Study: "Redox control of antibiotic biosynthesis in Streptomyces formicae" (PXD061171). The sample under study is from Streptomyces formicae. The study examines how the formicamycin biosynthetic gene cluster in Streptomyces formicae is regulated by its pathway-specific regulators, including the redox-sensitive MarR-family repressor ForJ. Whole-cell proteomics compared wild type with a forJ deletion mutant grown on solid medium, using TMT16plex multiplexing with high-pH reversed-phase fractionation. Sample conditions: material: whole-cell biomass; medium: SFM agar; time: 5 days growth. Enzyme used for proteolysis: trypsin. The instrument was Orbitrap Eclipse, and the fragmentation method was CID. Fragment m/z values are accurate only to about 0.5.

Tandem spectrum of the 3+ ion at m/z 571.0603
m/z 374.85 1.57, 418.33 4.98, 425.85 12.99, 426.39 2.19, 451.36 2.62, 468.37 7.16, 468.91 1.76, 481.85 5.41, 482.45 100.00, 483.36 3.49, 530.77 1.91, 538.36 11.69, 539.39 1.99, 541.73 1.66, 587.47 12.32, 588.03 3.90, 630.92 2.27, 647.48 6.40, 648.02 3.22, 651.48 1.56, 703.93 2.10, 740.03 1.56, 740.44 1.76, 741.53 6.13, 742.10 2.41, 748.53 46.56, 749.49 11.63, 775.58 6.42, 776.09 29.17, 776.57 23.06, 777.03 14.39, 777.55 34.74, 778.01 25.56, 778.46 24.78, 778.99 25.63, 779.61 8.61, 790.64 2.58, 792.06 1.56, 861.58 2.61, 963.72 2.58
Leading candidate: [+304.2071]-IK[+304.2071]IPISK[+304.2071] (99%)
PTMs: a TMTpro tag on the N-terminus, a TMTpro tag on K2 and a TMTpro tag on K7
Theoretical neutral mass: 1710.1589 Da
Precursor error: +0.1 ppm
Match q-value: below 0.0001
From protein: Endolytic murein transglycosylase (mltG, A0A291Q3L5)
Protein's organism: Streptomyces formicae
Explained peaks: 418.33 (b(1)), 425.85 (b(2)^2), 451.36 (y(1)), 482.45 (b(3)^2), 538.36 (y(2)), 539.39 (y(2) M+1), 587.47 (b(5)^2), 630.92 (b(6)^2), 647.48 (y(6)^2), 651.48 (y(3)), 748.53 (y(4)), 749.49 (y(4) M+1), 861.58 (y(5)), 963.72 (b(3))